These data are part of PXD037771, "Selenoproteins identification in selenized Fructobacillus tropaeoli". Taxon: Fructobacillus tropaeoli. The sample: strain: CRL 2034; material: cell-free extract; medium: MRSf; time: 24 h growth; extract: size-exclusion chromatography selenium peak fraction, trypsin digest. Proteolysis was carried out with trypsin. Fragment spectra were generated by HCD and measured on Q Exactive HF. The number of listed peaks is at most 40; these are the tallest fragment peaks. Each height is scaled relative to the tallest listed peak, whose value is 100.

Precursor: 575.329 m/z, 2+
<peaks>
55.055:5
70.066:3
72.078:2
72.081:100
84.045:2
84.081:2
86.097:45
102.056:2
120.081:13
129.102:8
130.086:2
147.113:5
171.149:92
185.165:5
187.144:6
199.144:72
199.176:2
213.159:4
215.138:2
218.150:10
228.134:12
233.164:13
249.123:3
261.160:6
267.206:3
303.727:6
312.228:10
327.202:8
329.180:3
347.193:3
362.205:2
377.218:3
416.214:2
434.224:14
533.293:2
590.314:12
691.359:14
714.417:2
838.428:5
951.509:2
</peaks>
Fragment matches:
72.081	imm. V
171.149	a2+
199.144	b2+
86.097	imm. L/I
691.359	y7+
434.224	y4+
233.164	int LF-CO
120.081	imm. F
590.314	y6+
312.228	b3+
218.150	y2+
129.102	y1-H2O+
261.160	int LF
185.165	int VL-CO
838.428	y8+
147.113	y1+
213.159	int VL
347.193	y3+
249.123	int FT
329.180	y3-H2O+
951.509	y9+
533.293	y5+
84.081	imm. K-NH3
84.045	imm. E-H2O
416.214	y4-H2O+
362.205	int LFT
130.086	y1-NH3+
102.056	imm. E
Rank 1: VVLFTGVSEAK [0.99]
Modified residues: none
Theoretical neutral mass: 1148.6441 Da
Matched intensity: 90%
Protein: Aspartyl/glutamyl-tRNA(Asn/Gln) amidotransferase subunit B (gatB, A0ABN9YS00)
Protein positions: 178-188